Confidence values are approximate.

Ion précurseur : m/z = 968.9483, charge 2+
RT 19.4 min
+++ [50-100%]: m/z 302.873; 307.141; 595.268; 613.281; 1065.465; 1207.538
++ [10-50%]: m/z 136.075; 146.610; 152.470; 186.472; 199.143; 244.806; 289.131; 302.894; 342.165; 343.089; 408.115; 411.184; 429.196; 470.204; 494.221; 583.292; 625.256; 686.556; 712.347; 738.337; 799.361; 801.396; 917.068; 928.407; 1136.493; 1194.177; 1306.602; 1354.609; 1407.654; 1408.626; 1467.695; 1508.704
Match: [Acetyl]-ALDSTTVAAHESEIYC[Carbamidomethyl]K [probable, 90%]
Modifications: acetylation on the N-terminus and carbamidomethylation on C16; Share of listed intensity explained: 65%; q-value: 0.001; From protein: Cysteine and glycine-rich protein 3 (Csrp3, P50462); Neutral mass: 1935.882 Da
Interpreted peaks: 136.08 imm Y; 199.14 a2+; 289.13 y2-H2O+; 307.14 y2+; 342.17 b3+; 411.18 b4-H2O+; 429.20 b4+; 470.20 y3+; 583.29 y4+; 595.27 y10-H2O++; 613.28 b12++; 799.36 y6+; 801.40 b8+; 928.41 y7+; 1065.47 y8+; 1136.49 y9+; 1207.54 y10+; 1306.60 y11+; 1354.61 b13+; 1407.65 y12+; 1467.70 b14+; 1508.70 y13+

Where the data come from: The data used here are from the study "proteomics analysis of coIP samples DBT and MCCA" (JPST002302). Organism: Mus musculus. The protease used was trypsin. Instrument: Q Exactive, HCD.